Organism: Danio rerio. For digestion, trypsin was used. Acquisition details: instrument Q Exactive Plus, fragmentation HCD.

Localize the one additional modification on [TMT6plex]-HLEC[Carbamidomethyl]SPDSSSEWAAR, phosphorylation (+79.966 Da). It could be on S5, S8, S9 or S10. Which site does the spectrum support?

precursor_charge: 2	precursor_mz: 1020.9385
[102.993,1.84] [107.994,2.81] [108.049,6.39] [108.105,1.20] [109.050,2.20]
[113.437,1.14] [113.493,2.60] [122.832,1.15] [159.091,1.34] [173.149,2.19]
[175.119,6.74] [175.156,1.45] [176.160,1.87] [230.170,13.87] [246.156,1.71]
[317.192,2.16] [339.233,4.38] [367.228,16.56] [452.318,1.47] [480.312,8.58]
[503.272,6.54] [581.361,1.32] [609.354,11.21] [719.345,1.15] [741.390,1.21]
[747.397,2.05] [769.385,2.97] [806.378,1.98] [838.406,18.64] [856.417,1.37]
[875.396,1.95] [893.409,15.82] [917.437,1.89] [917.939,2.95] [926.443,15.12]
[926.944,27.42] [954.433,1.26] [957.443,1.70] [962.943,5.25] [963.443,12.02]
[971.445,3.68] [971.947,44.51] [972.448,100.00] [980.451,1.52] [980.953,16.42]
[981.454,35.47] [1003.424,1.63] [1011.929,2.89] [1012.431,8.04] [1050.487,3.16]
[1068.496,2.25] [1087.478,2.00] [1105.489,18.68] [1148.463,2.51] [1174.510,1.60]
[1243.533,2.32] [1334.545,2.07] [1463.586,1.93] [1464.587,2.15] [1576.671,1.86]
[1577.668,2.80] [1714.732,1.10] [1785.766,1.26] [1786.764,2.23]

The site is S5, and the peptide is written [TMT6plex]-HLEC[Carbamidomethyl]S[Phospho]PDSSSEWAAR. The signal assigned to y8 at 893.409, y10 at 1105.489 and b7 at 1148.463 is compatible with S5 and not with S8. Agreement with y8 at 893.409, y10 at 1105.489 and b7 at 1148.463 is found for S5 but not for S9. Compatible with y8 at 893.409, y10 at 1105.489 and b7 at 1148.463: S5. Not compatible: S10.

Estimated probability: 99%
Labelled peaks:
* 972.448 = precursor-H3PO4^2+ isotope
* 971.947 = precursor-H3PO4^2+
* 1105.489 = y10
* 838.406 = b5-H3PO4
* 367.228 = b1
* 893.409 = y8
* 230.170 = tag ion
* 609.354 = b3
* 480.312 = b2
* 1012.431 = precursor-NH3^2+
* 175.119 = y1
* 503.272 = y4
* 339.233 = a1
* 1050.487 = b7-H3PO4
* 769.385 = b4
* 1011.929 = precursor-H2O^2+
* 1577.668 = y14-H3PO4 isotope
* 1148.463 = b7
* 317.192 = y3
* 1464.587 = y13-H3PO4 isotope
* 1334.545 = y12-H3PO4
* 1087.478 = y10-H2O
* 806.378 = y7
* 875.396 = y8-H2O
* 1463.586 = y13-H3PO4
* 1576.671 = y14-H3PO4
* 246.156 = y2
* 1174.510 = y11-H3PO4
* 452.318 = a2
* 159.091 = Imm-W
* 581.361 = a3
* 741.390 = a4
* 719.345 = y6